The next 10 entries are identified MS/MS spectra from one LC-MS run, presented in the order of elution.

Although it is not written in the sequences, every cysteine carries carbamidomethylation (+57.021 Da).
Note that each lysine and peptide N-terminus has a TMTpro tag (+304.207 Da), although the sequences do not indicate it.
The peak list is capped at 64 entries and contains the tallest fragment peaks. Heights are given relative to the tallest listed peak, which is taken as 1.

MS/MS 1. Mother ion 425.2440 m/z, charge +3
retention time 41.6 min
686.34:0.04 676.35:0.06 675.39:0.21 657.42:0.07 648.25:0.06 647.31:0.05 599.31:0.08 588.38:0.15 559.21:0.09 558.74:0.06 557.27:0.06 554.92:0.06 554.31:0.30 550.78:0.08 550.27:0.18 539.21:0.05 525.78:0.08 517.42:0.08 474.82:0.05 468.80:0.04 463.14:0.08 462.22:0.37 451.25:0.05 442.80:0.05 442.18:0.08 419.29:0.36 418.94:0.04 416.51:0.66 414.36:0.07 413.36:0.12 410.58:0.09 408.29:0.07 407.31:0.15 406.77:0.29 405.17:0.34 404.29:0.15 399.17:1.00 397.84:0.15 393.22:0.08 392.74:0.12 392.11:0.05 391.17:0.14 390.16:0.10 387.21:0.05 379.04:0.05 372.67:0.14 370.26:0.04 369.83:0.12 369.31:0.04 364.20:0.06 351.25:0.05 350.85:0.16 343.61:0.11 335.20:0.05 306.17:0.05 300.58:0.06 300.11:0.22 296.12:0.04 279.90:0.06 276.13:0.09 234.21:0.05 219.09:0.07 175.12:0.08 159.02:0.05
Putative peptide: VLASHATDR
Conf.: confident
Protein: Alkaline phosphatase (KY5_4199c, A0A291QCJ4); Protein positions: 166-174; Taxon: Streptomyces formicae; Specificity: one end was not made by the enzyme
Annotated peaks: y1 at 175.12, y3 at 391.17, y4 at 462.22, y5 at 599.31, y5^2+ at 300.11, y6 at 686.34, y6^2+ at 343.61, b1 at 404.29, b2 at 517.42, b3 at 588.38, b4 at 675.39, b5^2+ at 406.77, b8^2+ at 550.27, b4-18 at 657.42, b5-18^2+ at 397.84, p-18^3+ at 419.29, y3 iso1 at 392.11, y4 iso1 at 463.14, b4 iso1 at 676.35

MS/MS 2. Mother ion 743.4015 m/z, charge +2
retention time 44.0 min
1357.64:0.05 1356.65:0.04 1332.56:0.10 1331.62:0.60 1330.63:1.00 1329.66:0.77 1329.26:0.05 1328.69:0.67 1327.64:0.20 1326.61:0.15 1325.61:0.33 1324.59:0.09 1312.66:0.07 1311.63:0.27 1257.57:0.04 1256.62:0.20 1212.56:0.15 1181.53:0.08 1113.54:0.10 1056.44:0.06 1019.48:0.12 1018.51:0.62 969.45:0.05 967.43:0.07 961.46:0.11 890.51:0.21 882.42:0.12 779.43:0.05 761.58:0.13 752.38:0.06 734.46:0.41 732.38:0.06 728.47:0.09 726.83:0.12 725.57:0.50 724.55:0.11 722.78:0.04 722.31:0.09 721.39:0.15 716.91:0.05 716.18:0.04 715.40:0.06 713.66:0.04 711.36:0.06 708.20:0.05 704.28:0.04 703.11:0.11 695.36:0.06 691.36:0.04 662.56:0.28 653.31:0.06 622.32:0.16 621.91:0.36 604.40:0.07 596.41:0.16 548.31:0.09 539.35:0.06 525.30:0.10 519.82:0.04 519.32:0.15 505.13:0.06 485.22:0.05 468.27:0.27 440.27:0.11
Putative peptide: YGAGTQSSGVVR
Conf.: confident
Specificity: one end was not made by the enzyme
Annotated peaks: y6 at 604.40, y7 at 732.38, y9 at 890.51, y10 at 961.46, y11 at 1018.51, b1 at 468.27, b2 at 525.30, b3 at 596.41, b4 at 653.31, b6 at 882.42, b7 at 969.45, b8 at 1056.44, b9 at 1113.54, b10 at 1212.56, b11 at 1311.63, y7-17 at 715.40, a1 at 440.27, p-18^2+ at 734.46, y11 iso1 at 1019.48, b11 iso1 at 1312.66

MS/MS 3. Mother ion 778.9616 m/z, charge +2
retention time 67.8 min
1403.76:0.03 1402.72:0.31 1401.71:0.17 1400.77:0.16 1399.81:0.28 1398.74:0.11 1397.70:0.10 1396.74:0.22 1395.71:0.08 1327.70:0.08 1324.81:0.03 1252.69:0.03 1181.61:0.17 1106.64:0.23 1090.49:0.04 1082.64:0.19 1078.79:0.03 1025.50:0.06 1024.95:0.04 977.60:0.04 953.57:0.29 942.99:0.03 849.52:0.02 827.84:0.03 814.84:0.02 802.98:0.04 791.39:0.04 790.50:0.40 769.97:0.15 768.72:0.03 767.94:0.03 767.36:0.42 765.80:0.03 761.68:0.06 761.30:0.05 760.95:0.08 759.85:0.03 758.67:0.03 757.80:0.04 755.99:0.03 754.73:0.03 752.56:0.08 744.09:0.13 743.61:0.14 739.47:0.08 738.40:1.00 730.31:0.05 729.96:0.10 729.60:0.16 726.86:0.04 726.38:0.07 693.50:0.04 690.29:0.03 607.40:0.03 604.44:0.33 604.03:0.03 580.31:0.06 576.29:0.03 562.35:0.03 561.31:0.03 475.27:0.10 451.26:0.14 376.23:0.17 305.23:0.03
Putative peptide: AVEYPLEK
Conf.: confident
Protein: Pyruvate kinase (KY5_5549c, A0A291QGB3); Protein positions: 245-252; Taxon: Streptomyces formicae; Specificity: one end was not made by the enzyme
Annotated peaks: y1 at 451.26, y2 at 580.31, y3 at 693.50, y4 at 790.50, y5 at 953.57, y6 at 1082.64, y7 at 1181.61, b1 at 376.23, b2 at 475.27, b3 at 604.44, b4 at 767.36, b6 at 977.60, b7 at 1106.64, a3 at 576.29, p-18^2+ at 769.97, y4 iso1 at 791.39

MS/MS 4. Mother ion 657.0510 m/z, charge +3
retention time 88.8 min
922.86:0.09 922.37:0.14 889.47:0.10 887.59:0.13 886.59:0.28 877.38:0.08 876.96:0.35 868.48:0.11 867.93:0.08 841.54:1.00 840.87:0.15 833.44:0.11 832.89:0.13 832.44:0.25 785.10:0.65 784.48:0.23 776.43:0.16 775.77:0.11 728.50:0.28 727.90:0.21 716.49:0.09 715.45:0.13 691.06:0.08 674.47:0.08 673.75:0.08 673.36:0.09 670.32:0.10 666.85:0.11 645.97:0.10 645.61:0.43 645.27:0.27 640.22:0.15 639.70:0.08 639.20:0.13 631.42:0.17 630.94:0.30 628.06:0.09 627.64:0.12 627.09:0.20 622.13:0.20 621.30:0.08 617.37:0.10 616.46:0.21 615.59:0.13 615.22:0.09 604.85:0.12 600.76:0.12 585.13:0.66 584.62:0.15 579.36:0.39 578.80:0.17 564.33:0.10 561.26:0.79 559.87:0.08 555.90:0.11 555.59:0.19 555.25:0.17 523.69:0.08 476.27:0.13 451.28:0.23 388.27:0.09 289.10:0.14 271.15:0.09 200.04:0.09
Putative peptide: VLVVGNPANTNALIAQA
Conf.: fairly confident
Protein: Malate dehydrogenase (mdh, A0A291QDZ5); Protein positions: 127-143; Taxon: Streptomyces formicae; Specificity: one end was not made by the enzyme
Annotated peaks: y3 at 289.10, b3 at 616.46, b4 at 715.45, b6 at 886.59, b9^2+ at 585.13, b12^2+ at 727.90, b15^2+ at 876.96, y3-18 at 271.15, b13^2+ or y8-17 at 784.48, b3 iso1 at 617.37, b6 iso1 at 887.59

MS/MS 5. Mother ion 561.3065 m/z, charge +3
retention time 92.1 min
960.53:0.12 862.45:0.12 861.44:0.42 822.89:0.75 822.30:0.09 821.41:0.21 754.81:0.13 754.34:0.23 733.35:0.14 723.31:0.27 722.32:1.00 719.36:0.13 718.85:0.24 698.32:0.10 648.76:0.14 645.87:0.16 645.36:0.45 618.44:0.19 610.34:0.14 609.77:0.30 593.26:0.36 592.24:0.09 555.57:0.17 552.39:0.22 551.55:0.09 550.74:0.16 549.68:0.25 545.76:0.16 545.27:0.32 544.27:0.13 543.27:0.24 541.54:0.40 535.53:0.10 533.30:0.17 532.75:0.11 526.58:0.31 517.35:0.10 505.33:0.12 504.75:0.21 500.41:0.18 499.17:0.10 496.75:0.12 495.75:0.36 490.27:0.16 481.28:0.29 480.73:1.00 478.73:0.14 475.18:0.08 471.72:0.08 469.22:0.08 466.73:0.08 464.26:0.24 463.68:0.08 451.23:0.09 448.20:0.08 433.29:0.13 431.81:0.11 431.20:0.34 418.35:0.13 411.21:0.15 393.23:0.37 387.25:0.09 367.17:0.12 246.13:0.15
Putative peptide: ISLDQVEEAFAR
Conf.: confident
Protein: Formaldehyde dehydrogenase MscR, NAD/mycothiol-dependent / S-nitrosomycothiol reductase MscR (KY5_1139, A0A291Q3T2); Protein positions: 337-348; Taxon: Streptomyces formicae; Specificity: one end was not made by the enzyme
Annotated peaks: y2 at 246.13, y3 at 393.23, y4 at 464.26, y5 at 593.26, y6 at 722.32, y7 at 821.41, y7^2+ at 411.21, y8^2+ at 475.18, y9^2+ at 532.75, b1 at 418.35, b2 at 505.33, b3 at 618.44, b4 at 733.35, b5 at 861.44, b6 at 960.53, b6^2+ at 480.73, b7^2+ at 545.27, b8^2+ at 609.77, b9^2+ at 645.36, b10^2+ at 718.85, b11^2+ at 754.34, p-18^3+ at 555.57, y6 iso1 at 723.31, y7 iso1 at 822.30, b5 iso1 at 862.45

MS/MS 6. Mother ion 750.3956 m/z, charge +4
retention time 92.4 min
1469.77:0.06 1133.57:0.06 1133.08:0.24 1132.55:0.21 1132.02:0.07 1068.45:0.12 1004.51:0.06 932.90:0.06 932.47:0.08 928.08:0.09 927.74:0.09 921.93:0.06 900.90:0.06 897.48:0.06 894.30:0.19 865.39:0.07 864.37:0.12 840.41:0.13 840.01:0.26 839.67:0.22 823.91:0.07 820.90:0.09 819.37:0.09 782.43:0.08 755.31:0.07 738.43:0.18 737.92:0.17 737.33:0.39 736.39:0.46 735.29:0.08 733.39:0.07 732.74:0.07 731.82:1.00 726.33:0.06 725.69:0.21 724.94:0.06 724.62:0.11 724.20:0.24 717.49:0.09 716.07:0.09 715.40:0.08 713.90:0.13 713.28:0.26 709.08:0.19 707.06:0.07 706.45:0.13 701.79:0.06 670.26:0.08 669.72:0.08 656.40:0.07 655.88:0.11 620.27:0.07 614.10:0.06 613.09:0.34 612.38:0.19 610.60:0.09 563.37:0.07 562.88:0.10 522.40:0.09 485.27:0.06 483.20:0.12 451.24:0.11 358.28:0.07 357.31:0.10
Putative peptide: RAPILIGVVSYGDGCGSQGAPGVYTSL
Conf.: fairly confident
Protein: Secreted trypsin-like serine protease (KY5_4673c, A0A291QDB6); Protein positions: 242-268; Taxon: Streptomyces formicae; Specificity: one end was not made by the enzyme
Annotated peaks: y4 at 483.20, y7 at 736.39, y9 at 864.37, b8^2+ at 562.88, b10^2+ at 655.88, b11^2+ at 737.92, b15^2+ at 932.47, b18^2+ at 1068.45, b20^2+ at 1132.55, b3-17 or b9^2+ at 612.38, y9 iso1 at 865.39

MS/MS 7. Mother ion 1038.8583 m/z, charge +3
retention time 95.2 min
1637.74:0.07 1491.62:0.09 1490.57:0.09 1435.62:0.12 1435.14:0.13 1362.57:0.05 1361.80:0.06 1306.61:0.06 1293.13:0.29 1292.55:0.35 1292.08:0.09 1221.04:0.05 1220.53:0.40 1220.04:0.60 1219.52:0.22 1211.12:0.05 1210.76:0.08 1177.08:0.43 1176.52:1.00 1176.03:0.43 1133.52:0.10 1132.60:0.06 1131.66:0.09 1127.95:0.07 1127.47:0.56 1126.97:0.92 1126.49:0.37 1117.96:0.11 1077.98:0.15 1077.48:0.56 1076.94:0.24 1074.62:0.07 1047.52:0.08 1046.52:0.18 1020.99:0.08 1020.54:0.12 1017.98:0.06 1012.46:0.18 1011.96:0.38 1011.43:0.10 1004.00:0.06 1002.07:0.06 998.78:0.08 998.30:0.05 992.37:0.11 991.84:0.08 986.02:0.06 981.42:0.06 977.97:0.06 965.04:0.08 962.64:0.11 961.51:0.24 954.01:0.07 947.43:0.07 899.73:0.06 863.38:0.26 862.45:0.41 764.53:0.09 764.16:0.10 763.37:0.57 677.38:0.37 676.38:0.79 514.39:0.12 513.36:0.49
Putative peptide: YASGTYVSDLEFDETGLVVSYPGIAR selected as M+1
Conf.: confident
Protein: Glycolipid-binding domain-containing protein (KY5_6024c, A0A291QHG8); Protein positions: 164-189; Taxon: Streptomyces formicae
Annotated peaks: y5 at 513.36, y6 at 676.38, y7 at 763.37, y8 at 862.45, y9 at 961.51, y10 at 1074.62, y11 at 1131.66, b6 at 947.43, b7 at 1046.52, b8 at 1133.52, b11 at 1490.57, b12 at 1637.74, b15^2+ at 992.37, b16^2+ at 1020.54, b17^2+ at 1077.48, b18^2+ at 1126.97, b19^2+ at 1176.52, b20^2+ at 1220.04, b24^2+ at 1435.14, b16-18^2+ at 1011.43, b20-18^2+ at 1210.76, b21-18^2+ at 1292.08, y5 iso1 at 514.39, y6 iso1 at 677.38, y8 iso1 at 863.38, y9 iso1 at 962.64, b7 iso1 at 1047.52, y11 iso1 at 1132.60, b11 iso1 at 1491.62

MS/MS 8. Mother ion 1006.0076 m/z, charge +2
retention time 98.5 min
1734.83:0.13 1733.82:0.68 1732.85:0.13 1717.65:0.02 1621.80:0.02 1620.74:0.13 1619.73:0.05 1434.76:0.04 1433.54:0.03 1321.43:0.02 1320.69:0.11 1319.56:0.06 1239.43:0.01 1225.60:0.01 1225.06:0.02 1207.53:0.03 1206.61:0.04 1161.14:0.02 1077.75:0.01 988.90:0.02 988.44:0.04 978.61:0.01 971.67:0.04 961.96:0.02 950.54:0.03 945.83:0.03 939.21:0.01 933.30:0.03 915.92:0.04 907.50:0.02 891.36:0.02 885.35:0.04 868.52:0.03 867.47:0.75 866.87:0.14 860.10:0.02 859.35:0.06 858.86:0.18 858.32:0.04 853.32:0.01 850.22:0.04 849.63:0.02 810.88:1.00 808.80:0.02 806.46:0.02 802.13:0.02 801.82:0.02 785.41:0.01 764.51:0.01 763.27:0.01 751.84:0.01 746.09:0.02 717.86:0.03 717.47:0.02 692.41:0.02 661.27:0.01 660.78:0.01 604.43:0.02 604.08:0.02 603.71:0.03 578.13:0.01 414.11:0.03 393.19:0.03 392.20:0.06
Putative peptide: DGSQASEQVLNWLPY
Conf.: fairly confident
Protein: Uncharacterized protein (KY5_6405c, A0A291QIZ3); Protein positions: 56-70; Taxon: Streptomyces formicae; Specificity: one end was not made by the enzyme
Annotated peaks: b6 at 850.22, b9 at 1206.61, b11 at 1433.54, b12 at 1619.73, b13 at 1732.85, b9 iso1 at 1207.53

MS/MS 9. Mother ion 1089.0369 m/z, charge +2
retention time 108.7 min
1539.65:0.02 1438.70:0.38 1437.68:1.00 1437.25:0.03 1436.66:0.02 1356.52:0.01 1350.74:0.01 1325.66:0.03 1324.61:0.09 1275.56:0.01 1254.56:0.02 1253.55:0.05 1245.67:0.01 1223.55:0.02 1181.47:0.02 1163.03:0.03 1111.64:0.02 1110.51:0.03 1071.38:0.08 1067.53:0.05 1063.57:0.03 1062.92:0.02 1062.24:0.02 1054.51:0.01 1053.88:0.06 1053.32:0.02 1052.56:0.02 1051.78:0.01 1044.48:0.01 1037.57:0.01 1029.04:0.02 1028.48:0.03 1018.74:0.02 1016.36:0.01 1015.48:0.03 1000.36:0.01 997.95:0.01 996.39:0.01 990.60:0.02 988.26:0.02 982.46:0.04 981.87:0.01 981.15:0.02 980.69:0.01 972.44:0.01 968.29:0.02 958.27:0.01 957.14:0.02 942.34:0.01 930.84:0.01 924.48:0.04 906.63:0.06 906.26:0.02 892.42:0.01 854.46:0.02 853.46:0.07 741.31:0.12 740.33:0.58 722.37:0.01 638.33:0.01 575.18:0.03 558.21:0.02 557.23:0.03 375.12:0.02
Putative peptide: ADFPCTAWAIPNYSLF
Conf.: fairly confident
Protein: Radical SAM protein required for addition of adenosine to hopane skeleton, HpnH (KY5_7139, A0A291QKV4); Protein positions: 251-266; Taxon: Streptomyces formicae; Specificity: one end was not made by the enzyme
Annotated peaks: y6 at 740.33, y7 at 853.46, y8 at 924.48, y9 at 1110.51, y10 at 1181.47, y13 at 1539.65, b7 at 1067.53, b8 at 1253.55, b9 at 1324.61, b10 at 1437.68, y6 iso1 at 741.31, y7 iso1 at 854.46, y9 iso1 at 1111.64, b8 iso1 at 1254.56, b9 iso1 at 1325.66, b10 iso1 at 1438.70

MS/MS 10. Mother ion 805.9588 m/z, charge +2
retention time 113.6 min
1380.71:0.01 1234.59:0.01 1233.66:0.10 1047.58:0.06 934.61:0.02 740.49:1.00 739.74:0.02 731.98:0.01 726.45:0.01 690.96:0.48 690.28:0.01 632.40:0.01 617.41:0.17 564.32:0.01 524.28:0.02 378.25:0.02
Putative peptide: LVNSSELWFVL
Conf.: fairly confident
Protein: Zinc carboxypeptidase (KY5_1872c, A0A291Q522); Protein positions: 215-225; Taxon: Streptomyces formicae; Specificity: one end was not made by the enzyme
Annotated peaks: y3 at 378.25, y4 at 564.32, b7 at 1047.58, b8 at 1233.66, b8^2+ at 617.41, b9 at 1380.71, b8 iso1 at 1234.59

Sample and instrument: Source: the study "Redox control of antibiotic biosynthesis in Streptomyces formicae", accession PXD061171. Organism(s): Streptomyces formicae. The sample: material: whole-cell biomass; medium: SFM agar; time: 5 days growth. Digestion of the proteins employed trypsin. The measurements used Orbitrap Eclipse as the mass spectrometer and CID for fragmentation. Low-resolution MS/MS; allow 0.5 m/z on fragment masses.